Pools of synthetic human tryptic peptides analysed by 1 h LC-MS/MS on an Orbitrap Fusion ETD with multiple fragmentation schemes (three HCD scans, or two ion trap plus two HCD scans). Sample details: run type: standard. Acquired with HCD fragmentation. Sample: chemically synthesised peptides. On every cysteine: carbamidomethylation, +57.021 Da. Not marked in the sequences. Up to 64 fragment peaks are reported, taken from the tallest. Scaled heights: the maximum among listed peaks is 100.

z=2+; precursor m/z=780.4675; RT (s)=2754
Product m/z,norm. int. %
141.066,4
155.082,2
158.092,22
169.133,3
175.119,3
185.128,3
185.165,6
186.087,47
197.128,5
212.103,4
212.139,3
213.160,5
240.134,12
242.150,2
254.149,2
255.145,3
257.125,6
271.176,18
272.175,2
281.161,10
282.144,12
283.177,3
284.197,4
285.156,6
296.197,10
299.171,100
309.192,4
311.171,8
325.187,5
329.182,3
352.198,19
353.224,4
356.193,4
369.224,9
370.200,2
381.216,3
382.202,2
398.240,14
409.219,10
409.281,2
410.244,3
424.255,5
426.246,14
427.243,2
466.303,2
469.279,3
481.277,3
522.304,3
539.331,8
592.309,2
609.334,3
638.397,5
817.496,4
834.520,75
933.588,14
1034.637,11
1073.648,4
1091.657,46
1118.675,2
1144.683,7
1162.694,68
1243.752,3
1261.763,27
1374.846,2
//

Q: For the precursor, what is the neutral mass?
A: The neutral mass is 1558.920 Da, from (m/z − 1.00728) × 2.

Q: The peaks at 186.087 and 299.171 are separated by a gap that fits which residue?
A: The gap amounts to 113.084; the matching residue is leucine or isoleucine (L/I) at residue mass 113.084.

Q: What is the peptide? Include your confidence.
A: NALVAGTVPVVLGPPR
Probability: 0.99

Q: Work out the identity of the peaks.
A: 155.082 is internal GP | 158.092 is a2 | 169.133 is internal VP-CO | 175.119 is y1 | 185.128 is internal AL | 185.165 is internal LV-CO | 186.087 is b2 | 197.128 is internal VP | 213.160 is internal LV | 255.145 is y2-NH3 | 271.176 is a3 | 281.161 is b3-H2O | 282.144 is b3-NH3 | 284.197 is internal ALV | 296.197 is internal VPV | 299.171 is b3 | 329.182 is internal VAGT | 352.198 is y3-NH3 | 369.224 is y3 | 381.216 is b4-NH3 | 398.240 is b4 | 409.219 is y4-NH3 | 409.281 is internal PVVL | 426.246 is y4 | 466.303 is internal PVVLG | 469.279 is b5 | 522.304 is y5-NH3 | 539.331 is y5 | 609.334 is b7-H2O | 638.397 is y6 | 817.496 is y8-NH3 | 834.520 is y8 | 933.588 is y9 | 1034.637 is y10 | 1073.648 is y11-H2O | 1091.657 is y11 | 1144.683 is y12-H2O | 1162.694 is y12 | 1243.752 is y13-H2O | 1261.763 is y13 | 1374.846 is y14

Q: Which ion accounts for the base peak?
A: The signal at m/z 299.171 is annotated b3: the first 3 residues (NAL), charge 1+.

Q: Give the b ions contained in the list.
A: b2, b3, b4 and b5.